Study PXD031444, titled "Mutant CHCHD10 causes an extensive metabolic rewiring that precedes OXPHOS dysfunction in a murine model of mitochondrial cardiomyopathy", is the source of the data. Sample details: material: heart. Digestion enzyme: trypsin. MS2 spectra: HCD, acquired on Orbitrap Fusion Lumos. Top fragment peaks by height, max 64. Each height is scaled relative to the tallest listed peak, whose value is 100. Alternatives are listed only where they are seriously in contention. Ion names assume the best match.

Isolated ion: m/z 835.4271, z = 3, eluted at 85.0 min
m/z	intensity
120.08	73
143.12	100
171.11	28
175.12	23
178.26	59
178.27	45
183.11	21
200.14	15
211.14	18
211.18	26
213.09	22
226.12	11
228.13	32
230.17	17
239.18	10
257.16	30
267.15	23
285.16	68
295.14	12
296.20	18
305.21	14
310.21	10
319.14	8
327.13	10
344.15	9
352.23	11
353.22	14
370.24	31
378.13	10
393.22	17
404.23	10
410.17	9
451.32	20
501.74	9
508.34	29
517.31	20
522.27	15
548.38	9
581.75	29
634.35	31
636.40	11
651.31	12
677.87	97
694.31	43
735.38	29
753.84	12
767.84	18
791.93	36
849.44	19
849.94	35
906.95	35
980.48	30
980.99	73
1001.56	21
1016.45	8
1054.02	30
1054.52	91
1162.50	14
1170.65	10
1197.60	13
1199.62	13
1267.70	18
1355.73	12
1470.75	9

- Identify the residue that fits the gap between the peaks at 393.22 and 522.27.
  The spacing comes out at 129.05. That corresponds to glutamate (E), residue mass 129.04.

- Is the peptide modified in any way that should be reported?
  Yes. To report: a TMTpro tag on K15.

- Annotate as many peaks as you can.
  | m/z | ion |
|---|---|
| 175.12 | y1 |
| 393.22 | y3 |
| 522.27 | y4 |
| 651.31 | y5 |
| 1170.65 | y7 |
| 1267.70 | y8 |
| 634.35 | y8++ |
| 677.87 | y9++ |
| 735.38 | y10++ |
| 791.93 | y11++ |
| 849.44 | y12++ |
| 906.95 | y13++ |
| 980.48 | y14++ |
| 1054.02 | y15++ |
| 171.11 | b2 |
| 228.13 | b3 |
| 285.16 | b4 |
| 143.12 | a2 |
| 200.14 | a3 |
| 257.16 | a4 |
| 267.15 | internal-FF-CO |
| 295.14 | internal-FF |
| 344.15 | internal-DDL |
| 378.13 | internal-FDD |
| 410.17 | internal-FFD |
| 120.08 | imm(F) |
| 305.21 | intact tag |
| 849.94 | y12++ isotope |

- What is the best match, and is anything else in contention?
  GIGGIFFDDLDSPSK[+304.2071]EEAFR [very strong]

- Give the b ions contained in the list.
  b2, b3 and b4.

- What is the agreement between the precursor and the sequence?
  The m/z should be 835.4258 in theory, so the error is +1.6 ppm.